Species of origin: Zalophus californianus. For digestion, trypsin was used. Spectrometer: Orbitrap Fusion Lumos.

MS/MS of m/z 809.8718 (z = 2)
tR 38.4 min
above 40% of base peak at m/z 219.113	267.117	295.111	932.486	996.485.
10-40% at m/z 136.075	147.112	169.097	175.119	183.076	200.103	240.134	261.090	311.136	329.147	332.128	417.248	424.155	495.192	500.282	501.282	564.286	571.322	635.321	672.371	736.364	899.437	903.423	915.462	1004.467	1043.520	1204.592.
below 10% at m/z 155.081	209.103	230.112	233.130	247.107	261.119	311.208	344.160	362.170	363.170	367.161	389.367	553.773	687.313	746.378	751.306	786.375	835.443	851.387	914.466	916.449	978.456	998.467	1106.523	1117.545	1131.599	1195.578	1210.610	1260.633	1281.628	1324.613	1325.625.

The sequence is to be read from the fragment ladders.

Precursor at m/z 809.8718 and 2+, hence neutral mass 1617.729 Da.

y series, C-terminal end first, starting from the mass of water plus a proton (19.018):
y1 147.112: +128.094 = K
y ion 417.248: +270.136 = possibly N + R (order not shown)
y ion 564.286: +147.038 = M(+15.99)
y ion 635.321: +71.035 = A
y ion 736.364: +101.043 = T
y ion 899.437: +163.073 = Y
y ion 996.485: +97.048 = P
y ion 1195.578: +199.093 = possibly A + Q (order not shown)
y ion 1324.613: +129.035 = E
What remains between the final y ion and the whole peptide (MH+)? 294.12 = possibly F + F, or F + M(+15.99), or M + Y (order not shown)

From the N-terminus, the b series, with one proton (1.007) as its origin:
b2 295.111: +294.104 = possibly F + M(+15.99), or M + Y (order not shown)
b3 424.155: +129.044 = E
b4 495.192: +71.037 = A

Joining the ladders at b 495.192 and y 996.485: 128.07 = Q

The steps fix [294.104 Da]EAQPYTAM[+15.9949][270.136 Da]K, where a mass stands for residues that they leave open.

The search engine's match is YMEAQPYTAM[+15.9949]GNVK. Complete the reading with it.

Gap 294.104 -> YM (294.104)
Gap 270.136 -> GNV (270.133)
Total: 1617.717 Da calculated, 1617.729 Da from the precursor.

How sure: 99%
What each peak is: 147.112 (y1), 417.248 (y4), 564.286 (y5), 635.321 (y6), 736.364 (y7), 899.437 (y8), 996.485 (y9), 1195.578 (y11), 1324.613 (y12), 295.111 (b2), 424.155 (b3), 495.192 (b4), 500.282 (y5-CH4SO), 571.322 (y6-CH4SO), 672.371 (y7-CH4SO), 932.486 (y9-CH4SO), 1106.523 (y10-H2O), 553.773 (y10-H2O 2+), 1260.633 (y12-CH4SO), 267.117 (a2), 200.103 (AQ internal), 261.090 (ME internal), 311.136 (EAQ-H2O internal), 329.147 (EAQ internal), 332.128 (MEA internal), 344.160 (PYT-H2O internal), 362.170 (PYT internal), 136.075 (imm Y), 1325.625 (y12 isotope)